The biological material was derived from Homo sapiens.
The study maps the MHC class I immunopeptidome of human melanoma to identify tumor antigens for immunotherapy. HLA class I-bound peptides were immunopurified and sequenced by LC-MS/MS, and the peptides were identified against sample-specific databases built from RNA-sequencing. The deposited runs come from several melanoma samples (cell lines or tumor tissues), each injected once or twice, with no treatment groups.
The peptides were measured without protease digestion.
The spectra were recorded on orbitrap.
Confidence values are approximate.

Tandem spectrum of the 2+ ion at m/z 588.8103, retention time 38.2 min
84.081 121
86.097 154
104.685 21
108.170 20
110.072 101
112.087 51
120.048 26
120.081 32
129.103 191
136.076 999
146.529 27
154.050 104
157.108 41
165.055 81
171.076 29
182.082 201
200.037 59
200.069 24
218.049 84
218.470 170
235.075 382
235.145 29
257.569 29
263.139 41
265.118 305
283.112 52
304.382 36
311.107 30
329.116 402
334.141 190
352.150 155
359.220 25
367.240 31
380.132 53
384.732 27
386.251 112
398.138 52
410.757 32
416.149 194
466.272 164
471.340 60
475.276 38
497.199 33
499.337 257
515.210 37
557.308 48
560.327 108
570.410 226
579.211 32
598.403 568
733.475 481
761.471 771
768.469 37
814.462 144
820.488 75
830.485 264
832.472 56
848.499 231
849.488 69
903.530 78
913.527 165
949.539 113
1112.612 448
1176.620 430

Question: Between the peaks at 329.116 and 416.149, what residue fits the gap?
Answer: The residue mass of serine (S) is 87.032, which matches the gap of 87.033.

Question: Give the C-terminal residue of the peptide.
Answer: It is tyrosine (Y).

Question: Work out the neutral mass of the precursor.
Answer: Take the m/z, subtract 1.00728, multiply what remains by 2, and you get 1175.606 Da.

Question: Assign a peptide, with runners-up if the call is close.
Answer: RTKIVYSM(+15.99)Y (high)

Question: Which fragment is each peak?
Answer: 182.082 (y1); 329.116 (y2); 416.149 (y3); 579.211 (y4); 386.251 (b3); 499.337 (b4); 598.403 (b5); 761.471 (b6); 848.499 (b7); 265.118 (y2-CH4SO); 311.107 (y2-H2O); 352.150 (y3-CH4SO); 398.138 (y3-H2O); 515.210 (y4-CH4SO); 830.485 (b7-H2O); 471.340 (a4); 570.410 (a5); 733.475 (a6); 235.075 (internal SM(+15.99)); 235.145 (internal VY-CO); 263.139 (internal VY); 84.081 (imm K-NH3); 86.097 (imm L/I); 112.087 (imm R-NH3); 136.076 (imm Y)